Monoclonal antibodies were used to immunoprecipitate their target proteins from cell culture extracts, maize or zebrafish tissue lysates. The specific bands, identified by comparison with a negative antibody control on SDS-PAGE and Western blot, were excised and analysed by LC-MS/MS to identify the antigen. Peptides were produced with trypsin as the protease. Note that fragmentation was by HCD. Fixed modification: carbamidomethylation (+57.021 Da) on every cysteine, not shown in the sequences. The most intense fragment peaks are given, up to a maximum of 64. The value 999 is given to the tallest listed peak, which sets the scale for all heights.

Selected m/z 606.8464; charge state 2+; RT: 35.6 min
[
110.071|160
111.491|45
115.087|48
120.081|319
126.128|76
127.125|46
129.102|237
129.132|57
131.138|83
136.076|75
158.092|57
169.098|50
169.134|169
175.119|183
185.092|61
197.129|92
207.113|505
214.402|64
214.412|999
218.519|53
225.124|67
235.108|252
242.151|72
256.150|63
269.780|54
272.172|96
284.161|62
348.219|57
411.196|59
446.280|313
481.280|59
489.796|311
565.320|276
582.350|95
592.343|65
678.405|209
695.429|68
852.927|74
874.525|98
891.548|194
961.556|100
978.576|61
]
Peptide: SFSPVLGPRPR
Probability: 0.99
Modifications: none
Monoisotopic mass: 1211.6775 Da
Precursor error: +0.6 ppm
Share of listed intensity explained: 60%
Backbone bonds with an ion: 6 of 10
Taxon: Homo sapiens
Peaks accounted for: y1 175.119, y2 272.172, y5 582.350, y6 695.429, y6++ 348.219, y8 891.548, y8++ 446.280, y9 978.576, y9++ 489.796, b2 235.108, y1-NH3 158.092, y5-NH3 565.320, y6-NH3 678.405, y8-NH3 874.525, y9-NH3 961.556, y9-NH3++ 481.280, a2 207.113, int. PV-CO 169.134, int. SP 185.092, int. PV 197.129, int. SPV 284.161, Imm-F 120.081